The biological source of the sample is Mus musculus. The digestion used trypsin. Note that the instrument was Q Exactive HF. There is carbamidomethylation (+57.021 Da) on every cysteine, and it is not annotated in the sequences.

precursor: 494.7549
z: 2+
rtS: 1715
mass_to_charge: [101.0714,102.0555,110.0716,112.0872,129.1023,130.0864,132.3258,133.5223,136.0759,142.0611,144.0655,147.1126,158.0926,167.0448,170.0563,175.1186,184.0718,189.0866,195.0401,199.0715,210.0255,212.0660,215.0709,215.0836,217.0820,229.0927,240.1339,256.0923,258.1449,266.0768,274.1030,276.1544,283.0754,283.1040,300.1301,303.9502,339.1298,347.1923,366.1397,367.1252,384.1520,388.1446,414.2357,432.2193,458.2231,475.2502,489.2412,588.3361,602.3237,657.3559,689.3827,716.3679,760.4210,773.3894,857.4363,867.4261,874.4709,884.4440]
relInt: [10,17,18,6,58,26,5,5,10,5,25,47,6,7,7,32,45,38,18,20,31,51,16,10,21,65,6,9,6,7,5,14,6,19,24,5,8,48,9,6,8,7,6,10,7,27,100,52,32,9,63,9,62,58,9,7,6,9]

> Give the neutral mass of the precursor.
987.495 Da [(m/z − 1.00728) × 2].

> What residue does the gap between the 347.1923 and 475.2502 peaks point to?
For a gap of 128.0579, the match is glutamine (Q), with residue mass 128.0586.

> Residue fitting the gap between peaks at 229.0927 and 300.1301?
Delta = 71.0374; match: alanine (A) (residue mass 71.0371).

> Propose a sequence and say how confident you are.
NNATLQAEK
Probability correct: 0.99

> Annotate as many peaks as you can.
imm. Q at 101.0714; imm. E at 102.0555; y1-H2O at 129.1023; y1-NH3 at 130.0864; y1 at 147.1126; b2-NH3 at 212.0660; b2 at 229.0927; y2-H2O at 258.1449; y2 at 276.1544; b3-NH3 at 283.1040; b3 at 300.1301; y3 at 347.1923; b4-NH3 at 384.1520; ATLQ internal at 414.2357; y4-NH3 at 458.2231; y4 at 475.2502; y5 at 588.3361; y6 at 689.3827; y7 at 760.4210; y8-NH3 at 857.4363
Apparently also in the isolation window: DTGNIGQER, charge 2, m/z 495.23; its peaks: y1 at 175.1186; b2 at 217.0820; b3 at 274.1030; b4 at 388.1446; y3 at 432.2193; y4 at 489.2412; y5 at 602.3237; y6 at 716.3679; y7 at 773.3894